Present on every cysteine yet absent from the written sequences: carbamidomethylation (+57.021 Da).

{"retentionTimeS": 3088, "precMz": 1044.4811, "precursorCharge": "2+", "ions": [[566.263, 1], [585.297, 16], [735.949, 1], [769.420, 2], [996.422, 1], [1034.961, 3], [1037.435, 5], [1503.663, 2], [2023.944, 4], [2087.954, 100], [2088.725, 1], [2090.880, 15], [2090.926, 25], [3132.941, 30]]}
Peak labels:
585.297: y5
769.420: y7
566.263: b6
1503.663: b14
2087.954: p
Possible identities:
1. SGHGQVAFM[Oxidation]CLDAIPPSER, 60%
Observed mass: 2086.948 Da

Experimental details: Protease: trypsin. Instrument of acquisition: timsTOF Pro.